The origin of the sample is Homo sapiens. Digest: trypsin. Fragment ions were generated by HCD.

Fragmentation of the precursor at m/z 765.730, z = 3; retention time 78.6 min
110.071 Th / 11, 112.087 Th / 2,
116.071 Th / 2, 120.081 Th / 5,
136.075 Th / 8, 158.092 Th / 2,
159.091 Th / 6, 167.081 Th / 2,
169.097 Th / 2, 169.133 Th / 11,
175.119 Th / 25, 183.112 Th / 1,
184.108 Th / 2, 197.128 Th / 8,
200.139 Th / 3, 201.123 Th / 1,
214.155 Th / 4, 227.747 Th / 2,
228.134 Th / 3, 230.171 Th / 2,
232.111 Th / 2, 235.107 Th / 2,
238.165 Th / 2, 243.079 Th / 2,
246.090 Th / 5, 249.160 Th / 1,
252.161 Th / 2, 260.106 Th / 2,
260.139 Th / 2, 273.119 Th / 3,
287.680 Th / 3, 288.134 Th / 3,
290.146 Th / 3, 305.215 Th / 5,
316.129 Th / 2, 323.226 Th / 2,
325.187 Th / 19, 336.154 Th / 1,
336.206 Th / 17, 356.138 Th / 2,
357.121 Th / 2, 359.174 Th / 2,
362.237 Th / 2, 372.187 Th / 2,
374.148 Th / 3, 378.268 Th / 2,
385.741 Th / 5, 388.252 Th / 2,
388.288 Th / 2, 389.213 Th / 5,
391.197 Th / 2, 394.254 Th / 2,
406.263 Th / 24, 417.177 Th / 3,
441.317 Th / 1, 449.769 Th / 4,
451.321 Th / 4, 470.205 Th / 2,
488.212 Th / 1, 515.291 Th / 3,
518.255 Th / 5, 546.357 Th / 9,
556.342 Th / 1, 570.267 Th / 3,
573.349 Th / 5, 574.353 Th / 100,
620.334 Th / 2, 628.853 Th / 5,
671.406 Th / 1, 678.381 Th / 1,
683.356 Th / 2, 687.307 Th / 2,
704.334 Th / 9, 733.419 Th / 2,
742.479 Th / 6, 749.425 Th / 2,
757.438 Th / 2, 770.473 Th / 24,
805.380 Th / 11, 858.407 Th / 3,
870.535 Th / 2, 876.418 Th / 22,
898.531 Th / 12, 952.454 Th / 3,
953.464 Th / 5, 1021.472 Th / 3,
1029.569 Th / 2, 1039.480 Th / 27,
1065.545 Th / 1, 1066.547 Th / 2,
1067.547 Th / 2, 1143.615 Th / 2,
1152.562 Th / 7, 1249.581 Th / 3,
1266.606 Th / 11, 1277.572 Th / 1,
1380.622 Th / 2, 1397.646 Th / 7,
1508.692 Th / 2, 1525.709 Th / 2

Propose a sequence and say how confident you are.
(+304.21)-TPAPVQMNLYATWEVDR
Certainty: 0.99

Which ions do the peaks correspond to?
  175.119 y1
  290.146 y2
  389.213 y3
  518.255 y4
  704.334 y5
  805.380 y6
  876.418 y7
  1039.480 y8
  1152.562 y9
  1266.606 y10
  1397.646 y11
  1525.709 y12
  406.263 b1
  574.353 b3
  671.406 b4
  770.473 b5
  898.531 b6
  1029.569 b7
  1143.615 b8
  158.092 y1-NH3
  273.119 y2-NH3
  372.187 y3-NH3
  687.307 y5-NH3
  858.407 y7-H2O
  1021.472 y8-H2O
  1249.581 y10-NH3
  1380.622 y11-NH3
  1508.692 y12-NH3
  556.342 b3-H2O
  378.268 a1
  546.357 a3
  742.479 a5
  870.535 a6
  169.097 int. PA
  169.133 int. PV-CO
  197.128 int. PV
  200.139 int. VQ-CO
  228.134 int. VQ
  232.111 int. QM-CO
  235.107 int. YA
  246.090 int. MN
  260.106 int. QM
  260.139 int. TW-CO
  288.134 int. TW
  316.129 int. WE
  325.187 int. PVQ
  336.154 int. YAT
  359.174 int. VQM
  374.148 int. QMN
  391.197 int. NLY
  417.177 int. TWE
  488.212 int. ATWE
  570.267 int. PVQMN
  683.356 int. PVQMNL
  112.087 imm(R-NH3)
  136.075 imm(Y)
  159.091 imm(W)
  305.215 intact tag

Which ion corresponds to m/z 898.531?
For m/z 898.531, the assignment is b6: the first 6 residues (TPAPVQ), charge 1+.

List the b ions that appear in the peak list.
b1, b3, b4, b5, b6, b7 and b8.